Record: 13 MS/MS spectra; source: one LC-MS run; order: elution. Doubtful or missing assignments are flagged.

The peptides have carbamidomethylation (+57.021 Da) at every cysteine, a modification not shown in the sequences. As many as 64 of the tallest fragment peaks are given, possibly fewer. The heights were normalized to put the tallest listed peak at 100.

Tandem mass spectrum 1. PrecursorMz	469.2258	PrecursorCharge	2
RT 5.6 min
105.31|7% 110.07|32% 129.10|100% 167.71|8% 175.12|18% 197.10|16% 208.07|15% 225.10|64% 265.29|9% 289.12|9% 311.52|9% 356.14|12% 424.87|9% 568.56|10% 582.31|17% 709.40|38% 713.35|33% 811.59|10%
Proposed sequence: SHMVNGHR
Probability correct: 0.90
Bonds covered: 3 of 7
Ion assignments:
105.31|7%[?] 110.07|32%[imm H] 129.10|100%[?] 167.71|8%[?] 175.12|18%[y1] 197.10|16%[a2] 208.07|15%[?] 225.10|64%[b2] 265.29|9%[?] 289.12|9%[?] 311.52|9%[?] 356.14|12%[b3] 424.87|9%[?] 568.56|10%[?] 582.31|17%[y5] 709.40|38%[?] 713.35|33%[y6] 811.59|10%[?]

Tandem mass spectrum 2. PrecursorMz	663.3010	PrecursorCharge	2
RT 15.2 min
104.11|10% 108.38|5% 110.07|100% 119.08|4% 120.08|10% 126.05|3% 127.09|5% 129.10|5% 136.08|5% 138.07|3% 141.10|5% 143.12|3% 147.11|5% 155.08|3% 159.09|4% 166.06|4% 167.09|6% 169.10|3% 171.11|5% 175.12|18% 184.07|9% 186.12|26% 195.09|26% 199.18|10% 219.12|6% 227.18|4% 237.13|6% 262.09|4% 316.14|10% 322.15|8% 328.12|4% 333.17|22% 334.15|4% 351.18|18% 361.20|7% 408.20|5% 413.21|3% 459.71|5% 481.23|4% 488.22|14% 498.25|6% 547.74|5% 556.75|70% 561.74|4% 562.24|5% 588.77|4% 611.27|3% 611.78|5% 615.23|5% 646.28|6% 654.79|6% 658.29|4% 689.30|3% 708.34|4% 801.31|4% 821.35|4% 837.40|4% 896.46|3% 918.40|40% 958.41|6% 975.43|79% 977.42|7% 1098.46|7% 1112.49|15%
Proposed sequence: NVHGPYCHWR
Probability correct: 0.99
Bonds covered: 8 of 9
Ion assignments:
104.11|10%[?] 108.38|5%[?] 110.07|100%[imm H] 119.08|4%[?] 120.08|10%[?] 126.05|3%[?] 127.09|5%[int(GP-CO)] 129.10|5%[?] 136.08|5%[imm Y] 138.07|3%[?] 141.10|5%[?] 143.12|3%[?] 147.11|5%[?] 155.08|3%[int(GP)] 159.09|4%[imm W] 166.06|4%[?] 167.09|6%[int(HG-CO)] 169.10|3%[?] 171.11|5%[?] 175.12|18%[y1] 184.07|9%[?] 186.12|26%[a2] 195.09|26%[int(HG)] 199.18|10%[?] 219.12|6%[?] 227.18|4%[?] 237.13|6%[int(VH)] 262.09|4%[?] 316.14|10%[?] 322.15|8%[?] 328.12|4%[?] 333.17|22%[b3-H2O] 334.15|4%[b3-NH3] 351.18|18%[b3] 361.20|7%[y2] 408.20|5%[b4] 413.21|3%[?] 459.71|5%[y6++] 481.23|4%[y3-NH3] 488.22|14%[y7++] 498.25|6%[y3] 547.74|5%[?] 556.75|70%[y8++] 561.74|4%[?] 562.24|5%[?] 588.77|4%[?] 611.27|3%[?] 611.78|5%[?] 615.23|5%[?] 646.28|6%[?] 654.79|6%[precursor-NH3++] 658.29|4%[y4] 689.30|3%[?] 708.34|4%[?] 801.31|4%[?] 821.35|4%[y5] 837.40|4%[?] 896.46|3%[?] 918.40|40%[y6] 958.41|6%[y7-NH3] 975.43|79%[y7] 977.42|7%[?] 1098.46|7%[?] 1112.49|15%[y8]

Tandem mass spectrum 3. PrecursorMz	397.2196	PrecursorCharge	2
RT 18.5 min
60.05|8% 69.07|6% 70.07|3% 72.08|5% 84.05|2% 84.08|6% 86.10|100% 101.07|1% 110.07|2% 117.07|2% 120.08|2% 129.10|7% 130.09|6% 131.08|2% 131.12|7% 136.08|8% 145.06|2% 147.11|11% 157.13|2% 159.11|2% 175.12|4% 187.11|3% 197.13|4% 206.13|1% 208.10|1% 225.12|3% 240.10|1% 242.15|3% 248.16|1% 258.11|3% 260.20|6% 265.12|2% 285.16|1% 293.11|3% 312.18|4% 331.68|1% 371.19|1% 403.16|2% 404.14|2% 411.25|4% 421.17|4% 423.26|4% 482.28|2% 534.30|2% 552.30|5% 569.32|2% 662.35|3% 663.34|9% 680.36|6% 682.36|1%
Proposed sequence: [Gln->pyro-Glu]-QLSAVHR
Probability correct: 0.99
Bonds covered: 4 of 6
Ion assignments:
60.05|8%[imm S] 69.07|6%[?] 70.07|3%[?] 72.08|5%[imm V] 84.05|2%[a1] 84.08|6%[?] 86.10|100%[imm L/I] 101.07|1%[imm Q] 110.07|2%[imm H] 117.07|2%[?] 120.08|2%[?] 129.10|7%[?] 130.09|6%[?] 131.08|2%[?] 131.12|7%[?] 136.08|8%[?] 145.06|2%[?] 147.11|11%[?] 157.13|2%[?] 159.11|2%[?] 175.12|4%[y1] 187.11|3%[?] 197.13|4%[a2] 206.13|1%[?] 208.10|1%[b2-NH3] 225.12|3%[b2] 240.10|1%[?] 242.15|3%[?] 248.16|1%[?] 258.11|3%[?] 260.20|6%[?] 265.12|2%[?] 285.16|1%[y5++] 293.11|3%[?] 312.18|4%[?] 331.68|1%[?] 371.19|1%[?] 403.16|2%[?] 404.14|2%[?] 411.25|4%[y3] 421.17|4%[?] 423.26|4%[?] 482.28|2%[y4] 534.30|2%[?] 552.30|5%[?] 569.32|2%[y5] 662.35|3%[?] 663.34|9%[?] 680.36|6%[?] 682.36|1%[?]

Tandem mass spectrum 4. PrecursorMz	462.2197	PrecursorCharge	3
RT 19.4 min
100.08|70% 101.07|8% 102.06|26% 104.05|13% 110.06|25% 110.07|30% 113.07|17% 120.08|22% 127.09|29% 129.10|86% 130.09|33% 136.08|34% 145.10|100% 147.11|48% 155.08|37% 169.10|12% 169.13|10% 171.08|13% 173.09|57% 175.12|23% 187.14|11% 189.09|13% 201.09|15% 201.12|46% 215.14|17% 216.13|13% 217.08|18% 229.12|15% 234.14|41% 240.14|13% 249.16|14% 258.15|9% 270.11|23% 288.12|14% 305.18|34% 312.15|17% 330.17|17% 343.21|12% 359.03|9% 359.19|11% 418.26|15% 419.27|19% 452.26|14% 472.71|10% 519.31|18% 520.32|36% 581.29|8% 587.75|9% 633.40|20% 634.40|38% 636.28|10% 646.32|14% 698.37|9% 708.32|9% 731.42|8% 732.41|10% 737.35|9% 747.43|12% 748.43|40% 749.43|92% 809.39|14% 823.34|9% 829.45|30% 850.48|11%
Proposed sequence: LPTEHEAAEMEK
Probability correct: 0.90
Bonds covered: 4 of 11
Ion assignments:
100.08|70%[?] 101.07|8%[?] 102.06|26%[imm E] 104.05|13%[imm M] 110.06|25%[?] 110.07|30%[imm H] 113.07|17%[?] 120.08|22%[?] 127.09|29%[?] 129.10|86%[y1-H2O] 130.09|33%[y1-NH3] 136.08|34%[?] 145.10|100%[?] 147.11|48%[y1] 155.08|37%[?] 169.10|12%[?] 169.13|10%[?] 171.08|13%[?] 173.09|57%[?] 175.12|23%[?] 187.14|11%[?] 189.09|13%[?] 201.09|15%[?] 201.12|46%[?] 215.14|17%[?] 216.13|13%[?] 217.08|18%[?] 229.12|15%[?] 234.14|41%[?] 240.14|13%[?] 249.16|14%[?] 258.15|9%[y2-H2O] 270.11|23%[?] 288.12|14%[?] 305.18|34%[?] 312.15|17%[?] 330.17|17%[?] 343.21|12%[?] 359.03|9%[?] 359.19|11%[?] 418.26|15%[?] 419.27|19%[?] 452.26|14%[?] 472.71|10%[y8++] 519.31|18%[?] 520.32|36%[?] 581.29|8%[?] 587.75|9%[y10++] 633.40|20%[?] 634.40|38%[?] 636.28|10%[y11++] 646.32|14%[?] 698.37|9%[?] 708.32|9%[?] 731.42|8%[?] 732.41|10%[?] 737.35|9%[?] 747.43|12%[?] 748.43|40%[?] 749.43|92%[?] 809.39|14%[?] 823.34|9%[?] 829.45|30%[?] 850.48|11%[?]

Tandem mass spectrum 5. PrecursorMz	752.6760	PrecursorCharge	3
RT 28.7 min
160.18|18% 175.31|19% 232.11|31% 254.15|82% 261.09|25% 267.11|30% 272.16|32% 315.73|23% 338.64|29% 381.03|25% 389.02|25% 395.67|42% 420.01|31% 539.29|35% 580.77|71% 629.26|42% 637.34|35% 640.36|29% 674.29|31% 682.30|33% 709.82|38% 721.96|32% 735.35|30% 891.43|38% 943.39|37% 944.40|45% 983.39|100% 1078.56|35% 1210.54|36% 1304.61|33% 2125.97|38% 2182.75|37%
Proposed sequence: ASLVHENSAHNIGDEFCNNK
Probability correct: 0.90
Bonds covered: 9 of 19
Ion assignments:
160.18|18%[?] 175.31|19%[?] 232.11|31%[?] 254.15|82%[b3-H2O] 261.09|25%[?] 267.11|30%[int(HE)] 272.16|32%[b3] 315.73|23%[?] 338.64|29%[?] 381.03|25%[?] 389.02|25%[?] 395.67|42%[?] 420.01|31%[?] 539.29|35%[?] 580.77|71%[b11++] 629.26|42%[?] 637.34|35%[b6] 640.36|29%[?] 674.29|31%[y11++] 682.30|33%[y5] 709.82|38%[y12++] 721.96|32%[?] 735.35|30%[?] 891.43|38%[b9-H2O] 943.39|37%[y16++] 944.40|45%[?] 983.39|100%[y8] 1078.56|35%[?] 1210.54|36%[y10] 1304.61|33%[?] 2125.97|38%[?] 2182.75|37%[?]

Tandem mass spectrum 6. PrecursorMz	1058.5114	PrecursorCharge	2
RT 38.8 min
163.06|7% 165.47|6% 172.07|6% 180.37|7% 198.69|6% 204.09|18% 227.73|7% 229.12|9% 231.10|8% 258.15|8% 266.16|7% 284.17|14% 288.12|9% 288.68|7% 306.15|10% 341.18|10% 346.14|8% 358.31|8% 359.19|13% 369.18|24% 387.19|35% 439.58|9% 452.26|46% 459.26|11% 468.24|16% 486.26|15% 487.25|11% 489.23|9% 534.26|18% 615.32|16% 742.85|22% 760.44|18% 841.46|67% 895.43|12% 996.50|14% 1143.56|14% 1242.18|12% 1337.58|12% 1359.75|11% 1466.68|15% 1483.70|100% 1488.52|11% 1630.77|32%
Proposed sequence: VGTEVFPNEFTSGNGQPAHK
Probability correct: 0.90
Bonds covered: 9 of 19
Ion assignments:
163.06|7%[?] 165.47|6%[?] 172.07|6%[int(GN)] 180.37|7%[?] 198.69|6%[?] 204.09|18%[?] 227.73|7%[?] 229.12|9%[int(EV)] 231.10|8%[int(TE)] 258.15|8%[b3] 266.16|7%[y2-H2O] 284.17|14%[y2] 288.12|9%[int(GTE)] 288.68|7%[?] 306.15|10%[?] 341.18|10%[?] 346.14|8%[?] 358.31|8%[?] 359.19|13%[a4] 369.18|24%[b4-H2O] 387.19|35%[b4] 439.58|9%[?] 452.26|46%[y4] 459.26|11%[?] 468.24|16%[b5-H2O] 486.26|15%[b5] 487.25|11%[?] 489.23|9%[?] 534.26|18%[?] 615.32|16%[b6-H2O] 742.85|22%[?] 760.44|18%[?] 841.46|67%[?] 895.43|12%[y9] 996.50|14%[y10] 1143.56|14%[y11] 1242.18|12%[?] 1337.58|12%[?] 1359.75|11%[?] 1466.68|15%[y14-NH3] 1483.70|100%[y14] 1488.52|11%[?] 1630.77|32%[y15]

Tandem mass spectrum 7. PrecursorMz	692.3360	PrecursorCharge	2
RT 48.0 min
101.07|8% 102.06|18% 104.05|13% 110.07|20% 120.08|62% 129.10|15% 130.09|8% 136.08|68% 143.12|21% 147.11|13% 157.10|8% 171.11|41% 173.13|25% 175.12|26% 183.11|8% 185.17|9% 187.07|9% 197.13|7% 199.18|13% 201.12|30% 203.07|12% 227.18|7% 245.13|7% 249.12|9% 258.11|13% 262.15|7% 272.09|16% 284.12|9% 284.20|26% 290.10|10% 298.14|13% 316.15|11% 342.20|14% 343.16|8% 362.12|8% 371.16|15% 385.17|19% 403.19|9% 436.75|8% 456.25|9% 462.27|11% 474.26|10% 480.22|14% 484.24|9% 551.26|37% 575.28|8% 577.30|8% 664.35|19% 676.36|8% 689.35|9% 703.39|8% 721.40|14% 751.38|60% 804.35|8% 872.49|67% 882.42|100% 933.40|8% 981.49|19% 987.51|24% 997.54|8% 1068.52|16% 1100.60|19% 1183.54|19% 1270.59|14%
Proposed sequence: LSDSVMSIASMSR
Probability correct: 0.99
Bonds covered: 11 of 12
Ion assignments:
101.07|8%[?] 102.06|18%[?] 104.05|13%[imm M] 110.07|20%[?] 120.08|62%[?] 129.10|15%[?] 130.09|8%[?] 136.08|68%[?] 143.12|21%[?] 147.11|13%[?] 157.10|8%[?] 171.11|41%[?] 173.13|25%[a2] 175.12|26%[y1] 183.11|8%[b2-H2O] 185.17|9%[?] 187.07|9%[?] 197.13|7%[?] 199.18|13%[?] 201.12|30%[b2] 203.07|12%[int(SD)] 227.18|7%[?] 245.13|7%[y2-NH3] 249.12|9%[?] 258.11|13%[?] 262.15|7%[y2] 272.09|16%[int(SDS-H2O)] 284.12|9%[?] 284.20|26%[?] 290.10|10%[int(SDS)] 298.14|13%[b3-H2O] 316.15|11%[b3] 342.20|14%[?] 343.16|8%[?] 362.12|8%[?] 371.16|15%[?] 385.17|19%[b4-H2O] 403.19|9%[b4] 436.75|8%[?] 456.25|9%[?] 462.27|11%[?] 474.26|10%[?] 480.22|14%[y4] 484.24|9%[b5-H2O] 551.26|37%[y5] 575.28|8%[?] 577.30|8%[?] 664.35|19%[y6] 676.36|8%[?] 689.35|9%[?] 703.39|8%[?] 721.40|14%[?] 751.38|60%[y7] 804.35|8%[?] 872.49|67%[?] 882.42|100%[y8] 933.40|8%[?] 981.49|19%[y9] 987.51|24%[?] 997.54|8%[?] 1068.52|16%[y10] 1100.60|19%[?] 1183.54|19%[y11] 1270.59|14%[y12]
Probably mixed in: LGNHLVSLYFENDGNQEK (3+), giving y1 (147.11), b2 (171.11), y5 (575.28), b7 (721.40), y7 (804.35), y8 (933.40), b9 (997.54)

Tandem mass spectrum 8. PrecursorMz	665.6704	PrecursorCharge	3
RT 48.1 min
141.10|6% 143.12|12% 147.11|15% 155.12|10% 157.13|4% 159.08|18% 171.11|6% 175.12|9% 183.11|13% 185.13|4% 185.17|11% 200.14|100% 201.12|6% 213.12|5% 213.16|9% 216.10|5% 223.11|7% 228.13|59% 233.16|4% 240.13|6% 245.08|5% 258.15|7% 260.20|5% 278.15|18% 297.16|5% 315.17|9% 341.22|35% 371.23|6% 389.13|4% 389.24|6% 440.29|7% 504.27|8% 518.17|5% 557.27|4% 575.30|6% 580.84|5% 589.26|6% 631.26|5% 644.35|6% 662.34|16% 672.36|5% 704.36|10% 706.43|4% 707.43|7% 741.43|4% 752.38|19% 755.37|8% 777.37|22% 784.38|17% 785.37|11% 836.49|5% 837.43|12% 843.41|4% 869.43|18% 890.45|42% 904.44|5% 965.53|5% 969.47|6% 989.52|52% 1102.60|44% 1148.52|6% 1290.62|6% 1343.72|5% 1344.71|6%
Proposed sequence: SAVGICSM[Oxidation]GVMRPELIMK
Probability correct: 0.55
Alternative assignments: SAVGICSMGVM[Oxidation]RPELIMK 0.35
Ion assignments for the first candidate:
141.10|6%[?] 143.12|12%[?] 147.11|15%[y1] 155.12|10%[?] 157.13|4%[?] 159.08|18%[b2] 171.11|6%[?] 175.12|9%[?] 183.11|13%[?] 185.13|4%[?] 185.17|11%[?] 200.14|100%[?] 201.12|6%[?] 213.12|5%[?] 213.16|9%[?] 216.10|5%[?] 223.11|7%[?] 228.13|59%[?] 233.16|4%[?] 240.13|6%[b3-H2O] 245.08|5%[?] 258.15|7%[b3] 260.20|5%[?] 278.15|18%[y2] 297.16|5%[b4-H2O] 315.17|9%[b4] 341.22|35%[?] 371.23|6%[?] 389.13|4%[?] 389.24|6%[?] 440.29|7%[?] 504.27|8%[?] 518.17|5%[?] 557.27|4%[?] 575.30|6%[?] 580.84|5%[?] 589.26|6%[?] 631.26|5%[?] 644.35|6%[?] 662.34|16%[?] 672.36|5%[y12-CH4SO++] 704.36|10%[y12++] 706.43|4%[?] 707.43|7%[?] 741.43|4%[?] 752.38|19%[y13-CH4SO++] 755.37|8%[?] 777.37|22%[?] 784.38|17%[y13++] 785.37|11%[?] 836.49|5%[?] 837.43|12%[y15-CH4SO++] 843.41|4%[?] 869.43|18%[y15++] 890.45|42%[?] 904.44|5%[?] 965.53|5%[?] 969.47|6%[?] 989.52|52%[?] 1102.60|44%[?] 1148.52|6%[?] 1290.62|6%[?] 1343.72|5%[y12-CH4SO] 1344.71|6%[y12-CH4SO isotope]

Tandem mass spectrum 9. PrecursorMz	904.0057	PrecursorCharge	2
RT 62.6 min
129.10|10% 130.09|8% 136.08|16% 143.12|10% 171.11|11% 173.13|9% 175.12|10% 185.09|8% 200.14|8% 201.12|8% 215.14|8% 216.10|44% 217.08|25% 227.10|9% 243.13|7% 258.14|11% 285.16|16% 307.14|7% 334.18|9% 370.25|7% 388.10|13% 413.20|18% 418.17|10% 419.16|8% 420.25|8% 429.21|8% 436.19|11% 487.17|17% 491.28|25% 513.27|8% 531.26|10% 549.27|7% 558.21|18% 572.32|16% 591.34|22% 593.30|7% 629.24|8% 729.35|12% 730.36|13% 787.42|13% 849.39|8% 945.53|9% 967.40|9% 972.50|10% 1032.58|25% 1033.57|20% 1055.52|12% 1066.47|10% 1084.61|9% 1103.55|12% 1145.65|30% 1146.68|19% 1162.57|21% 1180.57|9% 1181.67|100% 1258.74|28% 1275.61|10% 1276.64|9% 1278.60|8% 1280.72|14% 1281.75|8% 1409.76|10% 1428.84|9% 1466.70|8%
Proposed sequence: SQYGILLSNNLIAATTK
Probability correct: 0.99
Bonds covered: 9 of 16
Ion assignments:
129.10|10%[y1-H2O] 130.09|8%[y1-NH3] 136.08|16%[imm Y] 143.12|10%[?] 171.11|11%[?] 173.13|9%[?] 175.12|10%[?] 185.09|8%[?] 200.14|8%[?] 201.12|8%[?] 215.14|8%[?] 216.10|44%[b2] 217.08|25%[?] 227.10|9%[?] 243.13|7%[?] 258.14|11%[?] 285.16|16%[?] 307.14|7%[?] 334.18|9%[int(YGI)] 370.25|7%[?] 388.10|13%[?] 413.20|18%[?] 418.17|10%[b4-H2O] 419.16|8%[b4-NH3] 420.25|8%[y4] 429.21|8%[int(LSNN)] 436.19|11%[b4] 487.17|17%[?] 491.28|25%[y5] 513.27|8%[?] 531.26|10%[b5-H2O] 549.27|7%[b5] 558.21|18%[?] 572.32|16%[?] 591.34|22%[?] 593.30|7%[?] 629.24|8%[?] 729.35|12%[?] 730.36|13%[?] 787.42|13%[?] 849.39|8%[?] 945.53|9%[y9] 967.40|9%[?] 972.50|10%[?] 1032.58|25%[y10] 1033.57|20%[?] 1055.52|12%[?] 1066.47|10%[?] 1084.61|9%[?] 1103.55|12%[?] 1145.65|30%[y11] 1146.68|19%[?] 1162.57|21%[?] 1180.57|9%[?] 1181.67|100%[?] 1258.74|28%[y12] 1275.61|10%[?] 1276.64|9%[?] 1278.60|8%[?] 1280.72|14%[?] 1281.75|8%[?] 1409.76|10%[?] 1428.84|9%[y14] 1466.70|8%[?]

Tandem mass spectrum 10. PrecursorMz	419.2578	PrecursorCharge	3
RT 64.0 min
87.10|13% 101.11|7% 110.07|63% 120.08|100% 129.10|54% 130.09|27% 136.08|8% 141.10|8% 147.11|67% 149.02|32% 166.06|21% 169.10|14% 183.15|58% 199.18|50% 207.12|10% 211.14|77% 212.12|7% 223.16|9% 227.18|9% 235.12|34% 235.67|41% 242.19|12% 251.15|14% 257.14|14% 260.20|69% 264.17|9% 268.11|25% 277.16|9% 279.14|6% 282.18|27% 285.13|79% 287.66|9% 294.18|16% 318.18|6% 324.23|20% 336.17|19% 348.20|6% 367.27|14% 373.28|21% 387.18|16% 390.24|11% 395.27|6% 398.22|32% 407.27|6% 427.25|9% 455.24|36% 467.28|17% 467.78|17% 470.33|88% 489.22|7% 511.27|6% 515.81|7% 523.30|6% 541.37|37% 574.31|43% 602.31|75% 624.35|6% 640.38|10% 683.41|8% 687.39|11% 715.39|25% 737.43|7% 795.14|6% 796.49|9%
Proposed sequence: FHLGFIAPLLK
Probability correct: 0.99
Bonds covered: 9 of 10
Ion assignments:
87.10|13%[?] 101.11|7%[imm K] 110.07|63%[imm H] 120.08|100%[imm F] 129.10|54%[y1-H2O] 130.09|27%[y1-NH3] 136.08|8%[?] 141.10|8%[int(AP-CO)] 147.11|67%[y1] 149.02|32%[?] 166.06|21%[?] 169.10|14%[int(AP)] 183.15|58%[int(PL-CO)] 199.18|50%[int(LL-CO)] 207.12|10%[?] 211.14|77%[int(PL)] 212.12|7%[?] 223.16|9%[int(HL-CO)] 227.18|9%[int(LL)] 235.12|34%[?] 235.67|41%[y4++] 242.19|12%[y2-H2O] 251.15|14%[int(HL)] 257.14|14%[a2] 260.20|69%[y2] 264.17|9%[?] 268.11|25%[?] 277.16|9%[?] 279.14|6%[?] 282.18|27%[int(IAP)] 285.13|79%[b2] 287.66|9%[?] 294.18|16%[?] 318.18|6%[int(LGF)] 324.23|20%[int(PLL)] 336.17|19%[?] 348.20|6%[?] 367.27|14%[?] 373.28|21%[y3] 387.18|16%[?] 390.24|11%[?] 395.27|6%[int(IAPL)] 398.22|32%[b3] 407.27|6%[?] 427.25|9%[a4] 455.24|36%[b4] 467.28|17%[?] 467.78|17%[?] 470.33|88%[y4] 489.22|7%[?] 511.27|6%[?] 515.81|7%[?] 523.30|6%[?] 541.37|37%[y5] 574.31|43%[a5] 602.31|75%[b5] 624.35|6%[?] 640.38|10%[?] 683.41|8%[?] 687.39|11%[?] 715.39|25%[b6] 737.43|7%[?] 795.14|6%[?] 796.49|9%[?]

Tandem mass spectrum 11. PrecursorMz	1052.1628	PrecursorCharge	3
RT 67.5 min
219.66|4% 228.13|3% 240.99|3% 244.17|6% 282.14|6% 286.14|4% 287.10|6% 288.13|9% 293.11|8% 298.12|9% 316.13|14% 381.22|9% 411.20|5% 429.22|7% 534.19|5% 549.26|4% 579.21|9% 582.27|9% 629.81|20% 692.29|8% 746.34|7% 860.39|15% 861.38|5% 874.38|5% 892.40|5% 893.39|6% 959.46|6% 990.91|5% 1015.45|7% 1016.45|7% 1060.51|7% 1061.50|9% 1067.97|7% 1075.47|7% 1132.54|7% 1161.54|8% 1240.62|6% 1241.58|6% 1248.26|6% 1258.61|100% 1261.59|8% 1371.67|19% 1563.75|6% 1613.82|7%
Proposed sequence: EWLNGYESLGGGDYEILPTTVNYSDHPK
Probability correct: 0.90
Bonds covered: 12 of 27
Ion assignments:
219.66|4%[?] 228.13|3%[int(LN)] 240.99|3%[?] 244.17|6%[y2] 282.14|6%[?] 286.14|4%[?] 287.10|6%[int(GGGD)] 288.13|9%[a2] 293.11|8%[int(YE)] 298.12|9%[b2-H2O] 316.13|14%[b2] 381.22|9%[y3] 411.20|5%[b3-H2O] 429.22|7%[b3] 534.19|5%[?] 549.26|4%[?] 579.21|9%[?] 582.27|9%[b5-H2O] 629.81|20%[y11++] 692.29|8%[?] 746.34|7%[y6] 860.39|15%[y7] 861.38|5%[?] 874.38|5%[b7-H2O] 892.40|5%[?] 893.39|6%[?] 959.46|6%[y8] 990.91|5%[?] 1015.45|7%[?] 1016.45|7%[?] 1060.51|7%[y9] 1061.50|9%[y9 isotope] 1067.97|7%[?] 1075.47|7%[b9-NH3] 1132.54|7%[?] 1161.54|8%[y10] 1240.62|6%[?] 1241.58|6%[y11-NH3] 1248.26|6%[?] 1258.61|100%[y11] 1261.59|8%[?] 1371.67|19%[y12] 1563.75|6%[?] 1613.82|7%[y14]

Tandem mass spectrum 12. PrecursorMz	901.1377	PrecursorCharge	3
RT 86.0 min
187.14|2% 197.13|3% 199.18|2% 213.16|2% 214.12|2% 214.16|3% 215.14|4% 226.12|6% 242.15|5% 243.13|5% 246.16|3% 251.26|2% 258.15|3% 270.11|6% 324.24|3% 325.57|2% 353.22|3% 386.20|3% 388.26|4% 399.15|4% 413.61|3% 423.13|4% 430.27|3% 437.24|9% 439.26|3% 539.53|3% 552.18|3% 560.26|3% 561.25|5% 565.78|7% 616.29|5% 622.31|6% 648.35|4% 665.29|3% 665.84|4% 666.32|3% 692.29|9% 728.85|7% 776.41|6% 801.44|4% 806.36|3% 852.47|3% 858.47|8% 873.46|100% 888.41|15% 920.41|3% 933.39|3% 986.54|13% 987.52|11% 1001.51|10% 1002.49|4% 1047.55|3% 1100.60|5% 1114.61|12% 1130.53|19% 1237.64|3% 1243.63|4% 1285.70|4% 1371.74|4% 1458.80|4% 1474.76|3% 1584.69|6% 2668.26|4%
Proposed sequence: MPFGQMPVLELSSGLQIPQSMAIAR
Probability correct: 0.99
Bonds covered: 14 of 24
Ion assignments:
187.14|2%[?] 197.13|3%[int(PV)] 199.18|2%[?] 213.16|2%[int(VL)] 214.12|2%[?] 214.16|3%[int(LQ-CO)] 215.14|4%[int(LE-CO)] 226.12|6%[int(PQ)] 242.15|5%[int(LQ)] 243.13|5%[int(LE)] 246.16|3%[y2] 251.26|2%[?] 258.15|3%[int(SGL)] 270.11|6%[?] 324.24|3%[?] 325.57|2%[?] 353.22|3%[?] 386.20|3%[int(SGLQ)] 388.26|4%[?] 399.15|4%[?] 413.61|3%[?] 423.13|4%[?] 430.27|3%[y4] 437.24|9%[y8++] 439.26|3%[?] 539.53|3%[?] 552.18|3%[?] 560.26|3%[?] 561.25|5%[b5] 565.78|7%[?] 616.29|5%[?] 622.31|6%[?] 648.35|4%[y6] 665.29|3%[?] 665.84|4%[?] 666.32|3%[?] 692.29|9%[b6] 728.85|7%[?] 776.41|6%[y7] 801.44|4%[?] 806.36|3%[?] 852.47|3%[?] 858.47|8%[?] 873.46|100%[y8] 888.41|15%[b8] 920.41|3%[?] 933.39|3%[?] 986.54|13%[y9] 987.52|11%[?] 1001.51|10%[b9] 1002.49|4%[?] 1047.55|3%[?] 1100.60|5%[?] 1114.61|12%[y10] 1130.53|19%[b10] 1237.64|3%[?] 1243.63|4%[b11] 1285.70|4%[?] 1371.74|4%[y13] 1458.80|4%[y14] 1474.76|3%[?] 1584.69|6%[?] 2668.26|4%[?]

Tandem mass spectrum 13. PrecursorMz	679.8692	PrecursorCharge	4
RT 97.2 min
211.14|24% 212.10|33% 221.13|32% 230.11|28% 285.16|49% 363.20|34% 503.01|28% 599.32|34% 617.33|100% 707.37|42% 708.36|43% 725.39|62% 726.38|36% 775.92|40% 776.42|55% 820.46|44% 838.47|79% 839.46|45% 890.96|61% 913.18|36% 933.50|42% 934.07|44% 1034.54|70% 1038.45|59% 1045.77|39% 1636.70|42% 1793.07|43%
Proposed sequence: QTVDPLALVQTFQQLTGMKPEMLK
Probability correct: 0.90
Bonds covered: 7 of 23
Ion assignments:
211.14|24%[int(PL)] 212.10|33%[b2-H2O] 221.13|32%[?] 230.11|28%[b2] 285.16|49%[?] 363.20|34%[?] 503.01|28%[?] 599.32|34%[y5-H2O] 617.33|100%[y5] 707.37|42%[b7-H2O] 708.36|43%[b7-NH3] 725.39|62%[b7] 726.38|36%[?] 775.92|40%[y13++] 776.42|55%[y13++ isotope] 820.46|44%[b8-H2O] 838.47|79%[b8] 839.46|45%[?] 890.96|61%[?] 913.18|36%[?] 933.50|42%[y8] 934.07|44%[?] 1034.54|70%[y9] 1038.45|59%[?] 1045.77|39%[?] 1636.70|42%[?] 1793.07|43%[?]

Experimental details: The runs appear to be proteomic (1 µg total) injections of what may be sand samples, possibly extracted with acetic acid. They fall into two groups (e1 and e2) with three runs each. Digestion enzyme: trypsin. Fragmentation was done with HCD.